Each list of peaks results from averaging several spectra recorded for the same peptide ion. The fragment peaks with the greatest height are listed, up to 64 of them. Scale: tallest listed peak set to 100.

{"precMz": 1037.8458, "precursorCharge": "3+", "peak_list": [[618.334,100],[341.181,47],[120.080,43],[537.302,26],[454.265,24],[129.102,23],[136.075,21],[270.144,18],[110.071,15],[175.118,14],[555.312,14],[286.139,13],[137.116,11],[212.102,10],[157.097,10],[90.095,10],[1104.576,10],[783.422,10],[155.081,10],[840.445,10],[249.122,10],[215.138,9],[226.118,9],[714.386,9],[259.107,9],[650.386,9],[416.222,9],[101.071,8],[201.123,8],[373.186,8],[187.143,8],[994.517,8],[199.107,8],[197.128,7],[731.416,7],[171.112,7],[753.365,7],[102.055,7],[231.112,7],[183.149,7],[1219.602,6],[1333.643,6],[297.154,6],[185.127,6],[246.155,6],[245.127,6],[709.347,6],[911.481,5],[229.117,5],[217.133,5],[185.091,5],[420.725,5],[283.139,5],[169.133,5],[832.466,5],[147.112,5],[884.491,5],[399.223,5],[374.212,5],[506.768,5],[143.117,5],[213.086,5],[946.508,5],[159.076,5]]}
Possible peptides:
1) [+42.0106]-TGAALTLDGATFSSETTLNNGTNTIPFQAR - fairly high, 90%
Modified residues: acetylation on the N-terminus | Chemical formula: C133H211N37O49 | From protein: Type-1 fimbrial protein, A chain (fimA, P04128) | Position in protein: 130-159 | Species: Escherichia coli | Order not shown by the fragments: T1-N20, G21-T22, P26-F27
Explained peaks:
ion	m/z
Imm-Q	101.071
Imm-E	102.055
Imm-F	120.080
y1	175.118
y2	246.155
internal LDG	286.139
internal PFQ	373.186
y3	374.212
y5	618.334
y6-NH3	714.386
y6	731.416
y7	832.466
y8	946.508
y10	1104.576

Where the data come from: This sample is of Escherichia coli origin. Which fragmentation method? HCD.